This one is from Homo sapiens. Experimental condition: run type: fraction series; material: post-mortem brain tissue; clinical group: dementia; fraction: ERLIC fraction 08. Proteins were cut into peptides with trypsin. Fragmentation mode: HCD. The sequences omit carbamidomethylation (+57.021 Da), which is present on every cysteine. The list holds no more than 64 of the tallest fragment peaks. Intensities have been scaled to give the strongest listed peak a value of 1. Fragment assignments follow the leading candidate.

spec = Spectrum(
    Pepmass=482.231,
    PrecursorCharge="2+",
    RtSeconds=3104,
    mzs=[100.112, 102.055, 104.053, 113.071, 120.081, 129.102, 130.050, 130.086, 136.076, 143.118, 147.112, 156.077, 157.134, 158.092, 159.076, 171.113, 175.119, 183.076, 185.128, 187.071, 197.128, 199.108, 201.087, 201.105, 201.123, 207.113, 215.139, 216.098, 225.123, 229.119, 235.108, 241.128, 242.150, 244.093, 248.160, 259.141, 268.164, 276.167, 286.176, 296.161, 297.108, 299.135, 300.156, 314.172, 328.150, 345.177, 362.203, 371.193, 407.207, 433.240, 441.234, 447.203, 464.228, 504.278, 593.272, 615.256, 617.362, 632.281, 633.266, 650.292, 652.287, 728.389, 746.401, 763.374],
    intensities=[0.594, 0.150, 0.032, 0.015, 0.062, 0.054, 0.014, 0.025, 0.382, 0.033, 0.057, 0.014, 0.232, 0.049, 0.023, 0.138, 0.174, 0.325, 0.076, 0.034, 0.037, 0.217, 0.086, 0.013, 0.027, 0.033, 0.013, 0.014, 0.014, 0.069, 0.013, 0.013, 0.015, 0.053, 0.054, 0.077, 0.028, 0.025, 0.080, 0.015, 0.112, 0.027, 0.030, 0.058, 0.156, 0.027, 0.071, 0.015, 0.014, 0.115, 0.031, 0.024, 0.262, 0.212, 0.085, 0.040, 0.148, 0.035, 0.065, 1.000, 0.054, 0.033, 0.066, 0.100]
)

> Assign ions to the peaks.
102.055 a_1, 104.053 imm. M, 130.050 b_1, 143.118 int. IG-28, 157.134 int. AI-28, 158.092 y_1-17, 159.076 int. GE-28, 171.113 int. IG, 175.119 y_1, 183.076 b_2-18, 185.128 int. AI, 187.071 int. GE, 201.087 b_2, 242.150 int. AIG, 244.093 int. GEG, 259.141 y_2-17, 276.167 y_2, 286.176 a_3, 296.161 b_3-18, 300.156 int. IGE, 314.172 b_3, 371.193 b_4, 407.207 y_3, 447.203 y_4-17, 464.228 y_4, 593.272 y_5, 632.281 y_6-18, 633.266 y_6-17, 650.292 y_6, 763.374 y_7

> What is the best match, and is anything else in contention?
[Acetyl]-SAIGEGMTR [0.99]

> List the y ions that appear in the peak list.
y1, y2, y3, y4, y5, y6 and y7.

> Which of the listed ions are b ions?
b1, b2, b3 and b4.

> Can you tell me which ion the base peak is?
Identity of m/z 650.292: y_6 - the last 6 residues (GEGMTR), charge 1+.